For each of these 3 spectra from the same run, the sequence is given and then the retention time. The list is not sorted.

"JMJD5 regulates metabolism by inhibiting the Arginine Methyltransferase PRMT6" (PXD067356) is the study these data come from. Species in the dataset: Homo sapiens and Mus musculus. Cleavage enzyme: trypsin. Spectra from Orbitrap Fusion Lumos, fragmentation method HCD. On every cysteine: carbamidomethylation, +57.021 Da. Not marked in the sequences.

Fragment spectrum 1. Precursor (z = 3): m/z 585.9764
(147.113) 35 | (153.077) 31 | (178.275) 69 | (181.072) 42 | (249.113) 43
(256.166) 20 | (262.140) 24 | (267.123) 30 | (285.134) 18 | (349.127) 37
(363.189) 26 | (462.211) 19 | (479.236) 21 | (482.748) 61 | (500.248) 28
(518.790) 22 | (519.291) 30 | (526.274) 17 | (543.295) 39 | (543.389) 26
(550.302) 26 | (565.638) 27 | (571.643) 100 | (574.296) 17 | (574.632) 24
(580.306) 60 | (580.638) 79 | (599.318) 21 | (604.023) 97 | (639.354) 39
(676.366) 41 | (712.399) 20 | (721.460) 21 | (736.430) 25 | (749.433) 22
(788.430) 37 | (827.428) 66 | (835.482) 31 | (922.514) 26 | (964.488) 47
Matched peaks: 147.113 is y1 | 262.140 is y2 | 363.189 is y3 | 500.248 is y4 | 599.318 is y5 | 712.399 is y6 | 827.428 is y7 | 964.488 is y8 | 482.748 is y8(2+) | 639.354 is y11(2+) | 788.430 is y14(2+) | 181.072 is b1 | 479.236 is b4 | 349.127 is b3-NH3 | 462.211 is b4-NH3 | 153.077 is a1 | 580.306 is precursor-NH3(3+) | 580.638 is precursor-NH3(3+) isotope
Shortlist:
1. (carb)-HANIVTLHDIVHTDK (confidence 0.90)
tR = 34.3 min

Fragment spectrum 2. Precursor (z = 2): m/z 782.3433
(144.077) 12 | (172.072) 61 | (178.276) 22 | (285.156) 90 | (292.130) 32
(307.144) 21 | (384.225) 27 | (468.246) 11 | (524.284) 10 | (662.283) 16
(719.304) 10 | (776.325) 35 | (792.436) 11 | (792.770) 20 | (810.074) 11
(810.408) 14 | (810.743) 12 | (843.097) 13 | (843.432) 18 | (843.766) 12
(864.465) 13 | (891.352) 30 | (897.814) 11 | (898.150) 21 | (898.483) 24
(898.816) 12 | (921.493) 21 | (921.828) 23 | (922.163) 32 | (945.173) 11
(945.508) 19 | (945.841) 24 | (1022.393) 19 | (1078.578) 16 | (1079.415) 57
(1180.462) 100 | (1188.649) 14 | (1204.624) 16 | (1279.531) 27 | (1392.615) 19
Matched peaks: 307.144 is y2 | 662.283 is y5 | 719.304 is y6 | 776.325 is y7 | 891.352 is y8 | 1022.393 is y9 | 1079.415 is y10 | 1180.462 is y11 | 1279.531 is y12 | 1392.615 is y13 | 172.072 is b1 | 285.156 is b2 | 384.225 is b3 | 468.246 is b4-NH3 | 524.284 is b5-H2O | 144.077 is a1
Shortlist:
1. (carb)-QLVTGMDGGPEECK (confidence 0.90)
tR = 34.5 min

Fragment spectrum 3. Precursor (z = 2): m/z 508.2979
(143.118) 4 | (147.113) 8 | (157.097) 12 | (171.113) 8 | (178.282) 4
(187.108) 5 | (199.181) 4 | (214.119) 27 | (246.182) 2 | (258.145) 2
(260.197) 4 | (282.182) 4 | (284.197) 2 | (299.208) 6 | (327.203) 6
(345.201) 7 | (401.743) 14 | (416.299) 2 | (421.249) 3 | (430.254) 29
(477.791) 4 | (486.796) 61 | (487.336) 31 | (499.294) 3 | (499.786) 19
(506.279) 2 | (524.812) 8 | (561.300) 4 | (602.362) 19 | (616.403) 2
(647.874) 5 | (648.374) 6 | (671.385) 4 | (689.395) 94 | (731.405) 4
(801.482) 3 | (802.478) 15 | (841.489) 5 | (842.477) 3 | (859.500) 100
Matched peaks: 147.113 is y1 | 260.197 is y2 | 416.299 is y3 | 487.336 is y4 | 602.362 is y5 | 689.395 is y6 | 345.201 is y6(2+) | 802.478 is y7 | 401.743 is y7(2+) | 859.500 is y8 | 430.254 is y8(2+) | 157.097 is b1 | 214.119 is b2 | 327.203 is b3 | 671.385 is y6-H2O | 841.489 is y8-H2O | 842.477 is y8-NH3 | 421.249 is y8-H2O(2+) | 299.208 is a3 | 499.294 is precursor-H2O(2+) | 499.786 is precursor-NH3(2+) | 143.118 is internal GL-CO | 171.113 is internal GL | 258.145 is internal GLS
Shortlist:
1. (carb)-IGLSDARLK (confidence 0.85)
tR = 33.5 min